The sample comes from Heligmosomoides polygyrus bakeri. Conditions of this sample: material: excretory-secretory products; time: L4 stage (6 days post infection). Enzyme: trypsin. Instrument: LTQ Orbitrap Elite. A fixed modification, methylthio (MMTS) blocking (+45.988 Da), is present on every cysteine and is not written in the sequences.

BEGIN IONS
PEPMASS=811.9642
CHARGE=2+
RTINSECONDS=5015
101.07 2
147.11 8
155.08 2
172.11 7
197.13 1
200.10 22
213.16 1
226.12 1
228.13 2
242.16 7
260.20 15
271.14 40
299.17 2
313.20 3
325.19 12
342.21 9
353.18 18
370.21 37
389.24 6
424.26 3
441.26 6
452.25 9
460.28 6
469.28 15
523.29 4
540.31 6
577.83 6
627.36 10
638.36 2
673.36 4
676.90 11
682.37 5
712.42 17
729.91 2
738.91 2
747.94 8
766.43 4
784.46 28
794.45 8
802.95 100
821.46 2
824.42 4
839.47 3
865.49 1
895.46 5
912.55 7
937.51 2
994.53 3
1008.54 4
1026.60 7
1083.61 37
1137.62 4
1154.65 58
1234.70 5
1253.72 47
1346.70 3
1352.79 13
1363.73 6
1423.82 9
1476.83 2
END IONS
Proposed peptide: QAAVVAGNKPNLAELK
Conf.: near certain, 99%
Elemental formula: C71H123N21O22
Monoisotopic mass: 1621.9152 Da
Mass error: -0.8 ppm
Bond coverage: 13 of 15
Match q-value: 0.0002
From protein: Fatty-acid and retinol-binding protein 1 (HPBE_LOCUS23575, A0A183GLK6)
Species: Heligmosomoides polygyrus
Neutral mass: 1621.914 Da
Residues the ladder does not order: P10-L12
Ion assignments: 802.95: precursor-H2O²⁺, 1154.65: y11, 1253.72: y12, 271.14: b3, 1083.61: y10, 370.21: b4, 784.46: y7, 200.10: b2, 353.18: b4-NH3, 712.42: y14²⁺, 260.20: y2, 469.28: b5, 1352.79: y13, 325.19: int. PNL, 676.90: y13²⁺, 627.36: y12²⁺, 452.25: b5-NH3, 1423.82: y14, 147.11: y1, 747.94: y15²⁺, 172.11: a2, 1026.60: y9, 912.55: y8, 1363.73: b14, 389.24: y3, 577.83: y11²⁺, 540.31: b6, 460.28: y4, 682.37: b14²⁺, 523.29: b6-NH3, 673.36: b14-H2O²⁺, 1137.62: y11-NH3, 1346.70: b14-NH3, 839.47: b9, 729.91: b15-H2O²⁺, 299.17: int. NLA, 738.91: b15²⁺, 821.46: b9-H2O, 1476.83: b15, 101.07: a1, 228.13: int. NL, 638.36: int. PNLAEL